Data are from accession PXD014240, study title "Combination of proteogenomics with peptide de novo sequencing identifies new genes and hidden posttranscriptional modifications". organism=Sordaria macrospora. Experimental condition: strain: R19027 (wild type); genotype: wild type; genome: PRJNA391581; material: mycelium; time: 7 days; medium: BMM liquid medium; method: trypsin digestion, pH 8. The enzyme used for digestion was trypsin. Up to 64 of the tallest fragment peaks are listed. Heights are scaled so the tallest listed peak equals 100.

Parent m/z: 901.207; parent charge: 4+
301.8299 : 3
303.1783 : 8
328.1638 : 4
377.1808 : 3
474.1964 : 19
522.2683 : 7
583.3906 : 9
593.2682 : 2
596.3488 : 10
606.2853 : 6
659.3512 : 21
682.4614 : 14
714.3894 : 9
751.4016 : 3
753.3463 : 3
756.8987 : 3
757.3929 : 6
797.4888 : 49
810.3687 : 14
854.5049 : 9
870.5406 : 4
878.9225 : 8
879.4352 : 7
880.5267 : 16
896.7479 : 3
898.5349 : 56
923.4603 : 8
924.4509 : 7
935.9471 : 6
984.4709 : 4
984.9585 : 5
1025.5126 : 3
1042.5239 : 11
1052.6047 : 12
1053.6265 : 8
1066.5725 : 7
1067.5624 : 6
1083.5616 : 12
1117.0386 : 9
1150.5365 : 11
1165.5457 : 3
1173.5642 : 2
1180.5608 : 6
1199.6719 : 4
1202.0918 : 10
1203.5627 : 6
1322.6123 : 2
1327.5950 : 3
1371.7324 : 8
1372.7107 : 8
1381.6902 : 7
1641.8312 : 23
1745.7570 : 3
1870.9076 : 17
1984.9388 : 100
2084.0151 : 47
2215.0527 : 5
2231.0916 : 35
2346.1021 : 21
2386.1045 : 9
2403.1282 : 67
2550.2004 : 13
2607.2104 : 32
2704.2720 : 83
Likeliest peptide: LRLTVVDTPGFGDFVNNDESWRPIVDNIEQR
Conf.: 0.99
Alternative assignments: nothing close
Formula: C159H245N45O51
Calculated monoisotopic mass: 3600.7961 Da
Share of listed intensity explained: 81%
Bonds covered: 18 of 30
Protein: Septin-type G domain-containing protein (SMACR_00919, A0A8S8ZRU6)
Residues: 142-172
Species: Sordaria macrospora
Neutral mass: 3600.799 Da
Ion assignments: y2 303.1783; internal VNN 328.1638; internal PGFGD 474.1964; b5 583.3906; y5 659.3512; b6 682.4614; b14-17^2+ 751.4016; y12^2+ 756.8987; b7 797.4888; a8 870.5406; y14^2+ 878.9225; b8-18 880.5267; b8 898.5349; b17^2+ 923.4603; y15^2+ 935.9471; y16-17^2+ 984.4709; y17^2+ 1042.5239; b10 1052.6047; y9-17 1066.5725; y9 1083.5616; y19^2+ 1173.5642; b11 1199.6719; y20^2+ 1202.0918; b13 1371.7324; y13 1641.8312; y15 1870.9076; y16 1984.9388; y17 2084.0151; y18 2231.0916; y19 2346.1021; y20-17 2386.1045; y20 2403.1282; y21 2550.2004; y22 2607.2104; y23 2704.2720